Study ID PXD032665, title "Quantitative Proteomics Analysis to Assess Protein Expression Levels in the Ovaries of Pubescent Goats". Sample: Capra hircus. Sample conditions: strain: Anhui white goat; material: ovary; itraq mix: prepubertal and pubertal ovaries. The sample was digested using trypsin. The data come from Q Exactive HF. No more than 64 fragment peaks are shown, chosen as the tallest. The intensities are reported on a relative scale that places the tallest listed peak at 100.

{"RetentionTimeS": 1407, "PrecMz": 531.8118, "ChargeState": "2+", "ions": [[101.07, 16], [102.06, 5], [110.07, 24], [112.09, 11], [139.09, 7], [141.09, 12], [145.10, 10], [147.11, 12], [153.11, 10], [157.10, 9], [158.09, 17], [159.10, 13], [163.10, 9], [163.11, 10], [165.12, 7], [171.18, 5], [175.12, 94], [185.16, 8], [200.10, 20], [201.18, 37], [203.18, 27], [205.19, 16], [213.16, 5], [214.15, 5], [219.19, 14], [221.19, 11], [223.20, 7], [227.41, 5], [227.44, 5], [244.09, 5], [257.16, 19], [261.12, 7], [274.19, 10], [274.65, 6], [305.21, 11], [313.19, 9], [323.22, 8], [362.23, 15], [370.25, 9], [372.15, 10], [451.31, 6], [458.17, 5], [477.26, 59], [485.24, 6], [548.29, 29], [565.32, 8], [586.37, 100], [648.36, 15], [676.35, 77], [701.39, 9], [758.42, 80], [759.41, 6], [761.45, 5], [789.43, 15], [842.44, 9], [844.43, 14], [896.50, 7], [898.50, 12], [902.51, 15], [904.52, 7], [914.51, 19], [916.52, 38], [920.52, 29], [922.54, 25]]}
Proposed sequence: (itraq8)-GDAQIVR
Confidence in the match: 99%
Next best: none
Modified residues: an iTRAQ 8-plex tag on the N-terminus
Molecular formula: C38[13C]7H79N14[15N]O14
Matched intensity: 45%
Measured neutral mass: 1061.609 Da
Order taken from the database: none
Identified fragments: 101.07 = Imm-Q, 112.09 = Imm-R-NH3, 158.09 = y1-NH3, 175.12 = y1, 257.16 = y2-NH3, 274.19 = y2, 305.21 = intact tag, 362.23 = b1, 370.25 = y3-NH3, 477.26 = b2, 548.29 = b3, 586.37 = y5, 648.36 = a4, 676.35 = b4, 701.39 = y6, 789.43 = b5